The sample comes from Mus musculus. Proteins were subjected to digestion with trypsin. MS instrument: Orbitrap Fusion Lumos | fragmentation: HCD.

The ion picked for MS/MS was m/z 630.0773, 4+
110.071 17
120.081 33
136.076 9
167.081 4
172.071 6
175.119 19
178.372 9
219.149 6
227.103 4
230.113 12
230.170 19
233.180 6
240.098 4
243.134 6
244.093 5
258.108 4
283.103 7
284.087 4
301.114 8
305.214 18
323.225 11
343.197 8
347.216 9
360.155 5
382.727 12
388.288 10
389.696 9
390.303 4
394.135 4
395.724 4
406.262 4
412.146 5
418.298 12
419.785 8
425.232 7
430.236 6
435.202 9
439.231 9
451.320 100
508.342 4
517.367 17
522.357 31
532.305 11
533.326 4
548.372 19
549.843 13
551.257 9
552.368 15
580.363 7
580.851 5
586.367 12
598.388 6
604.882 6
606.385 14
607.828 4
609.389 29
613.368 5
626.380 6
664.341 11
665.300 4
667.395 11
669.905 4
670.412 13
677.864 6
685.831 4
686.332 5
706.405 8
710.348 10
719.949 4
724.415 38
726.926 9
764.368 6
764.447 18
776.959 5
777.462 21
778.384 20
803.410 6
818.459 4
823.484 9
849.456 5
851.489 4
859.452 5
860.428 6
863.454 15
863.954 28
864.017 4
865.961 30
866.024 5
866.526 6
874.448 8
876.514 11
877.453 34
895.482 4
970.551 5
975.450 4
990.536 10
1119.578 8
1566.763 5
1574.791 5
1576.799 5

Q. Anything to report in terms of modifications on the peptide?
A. Yes, list a TMTpro tag on K20.

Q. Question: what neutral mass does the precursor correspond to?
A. (m/z − 1.00728) × 4 = 2516.280 Da.

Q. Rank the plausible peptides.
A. LGEHNINVLEGNEQFVDSAK(tmtpro), probability 0.99

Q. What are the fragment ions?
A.
110.071  imm H
120.081  imm F
283.103  int. EGN-H2O
301.114  int. EGN
305.214  cleaved tag
389.696  b7^2
439.231  b8^2
451.320  y1
522.357  y2
551.257  b5
609.389  y3
664.341  b6
706.405  y4-H2O
710.348  b13^2
724.415  y4
778.384  b7
823.484  y5
849.456  a8
860.428  b8-NH3
877.453  b8
970.551  y6
990.536  b9
1119.578  b10

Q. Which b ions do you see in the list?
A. b5, b6, b7, b8, b9, b10 and b13.

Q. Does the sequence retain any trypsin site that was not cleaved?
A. Zero.

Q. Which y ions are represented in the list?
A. y1, y2, y3, y4, y5 and y6.